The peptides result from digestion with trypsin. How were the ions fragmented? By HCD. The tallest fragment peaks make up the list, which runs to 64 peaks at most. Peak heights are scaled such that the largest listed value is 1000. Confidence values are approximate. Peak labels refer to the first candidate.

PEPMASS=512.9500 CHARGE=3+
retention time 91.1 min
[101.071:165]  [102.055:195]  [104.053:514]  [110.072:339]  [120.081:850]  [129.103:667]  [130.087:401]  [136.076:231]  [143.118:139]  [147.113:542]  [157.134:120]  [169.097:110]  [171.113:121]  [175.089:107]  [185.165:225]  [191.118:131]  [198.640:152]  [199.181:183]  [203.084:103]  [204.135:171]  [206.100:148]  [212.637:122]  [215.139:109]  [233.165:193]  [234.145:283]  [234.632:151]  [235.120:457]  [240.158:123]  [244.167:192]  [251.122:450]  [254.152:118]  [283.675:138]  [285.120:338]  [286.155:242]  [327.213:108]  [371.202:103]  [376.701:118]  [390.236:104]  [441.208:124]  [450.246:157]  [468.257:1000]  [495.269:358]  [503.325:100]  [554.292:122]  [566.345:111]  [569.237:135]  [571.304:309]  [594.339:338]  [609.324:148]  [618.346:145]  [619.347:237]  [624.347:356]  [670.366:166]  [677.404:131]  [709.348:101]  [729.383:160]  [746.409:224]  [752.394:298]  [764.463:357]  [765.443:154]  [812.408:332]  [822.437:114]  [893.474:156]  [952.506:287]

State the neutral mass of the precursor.
Using (m/z − 1.00728) × 3, the mass is 1535.828 Da.

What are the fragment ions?
147.11 y1 +K, 234.15 y2 +S, 371.20 y3 +H, 468.26 y4 +P, 234.63 y4(2+), 624.35 y6 +GV, 812.41 y8 +GM, 619.35 y12(2+), 129.10 y1-H2O, 130.09 y1-NH3, 450.25 y4-H2O, 495.27 b5-H2O, 594.34 b6-H2O, 952.51 b10-H2O, 102.06 a1, 254.15 internal GVP, 327.21 internal IGR, 104.05 immonium M, 110.07 immonium H

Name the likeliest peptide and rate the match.
EGIGRVIGMGVPHSK
How sure: 99%

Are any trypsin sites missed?
The count is 1, after R5.

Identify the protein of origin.
Mitochondrial outer membrane protein SLC25A46 (SLC25A46, Q96AG3), residues 242 to 256.

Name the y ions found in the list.
y1, y2, y3, y4, y6, y8 and y12.